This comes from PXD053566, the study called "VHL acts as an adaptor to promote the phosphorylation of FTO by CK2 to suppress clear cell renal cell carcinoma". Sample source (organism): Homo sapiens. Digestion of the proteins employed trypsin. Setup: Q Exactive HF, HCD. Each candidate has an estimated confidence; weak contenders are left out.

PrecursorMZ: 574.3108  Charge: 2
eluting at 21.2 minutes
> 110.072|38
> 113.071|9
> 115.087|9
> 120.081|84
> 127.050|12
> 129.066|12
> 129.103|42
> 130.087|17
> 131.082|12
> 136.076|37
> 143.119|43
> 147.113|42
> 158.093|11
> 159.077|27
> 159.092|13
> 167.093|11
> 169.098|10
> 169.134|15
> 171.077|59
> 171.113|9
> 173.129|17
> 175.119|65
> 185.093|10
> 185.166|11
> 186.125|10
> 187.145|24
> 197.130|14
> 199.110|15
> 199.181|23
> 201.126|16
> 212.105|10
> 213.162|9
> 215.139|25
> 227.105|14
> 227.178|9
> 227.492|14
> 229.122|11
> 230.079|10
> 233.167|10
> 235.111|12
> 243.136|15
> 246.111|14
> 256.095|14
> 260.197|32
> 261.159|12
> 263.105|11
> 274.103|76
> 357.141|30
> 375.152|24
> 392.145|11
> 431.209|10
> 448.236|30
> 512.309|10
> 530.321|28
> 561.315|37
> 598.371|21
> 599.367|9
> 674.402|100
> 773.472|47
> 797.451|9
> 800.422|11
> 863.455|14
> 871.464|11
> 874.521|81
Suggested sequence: [Carbamidomethyl]-TDTVLILC[Carbamidomethyl]R, 0.70 or TD[Carbamidomethyl]TVLILC[Carbamidomethyl]R, 0.15
Localization is not certain.
Source protein: Calcyclin-binding protein (CACYBP, Q9HB71)
Explained peaks, taking the likeliest candidate: {"y5": 674.40, "y7": 874.52, "b2": 274.10, "y1": 175.12, "y6": 773.47, "y4": 561.32, "b3-H2O": 357.14, "y3": 448.24, "b1": 159.08, "b3": 375.15, "b2-H2O": 256.10, "a2": 246.11, "a1": 131.08, "y1-NH3": 158.09, "y3-NH3": 431.21}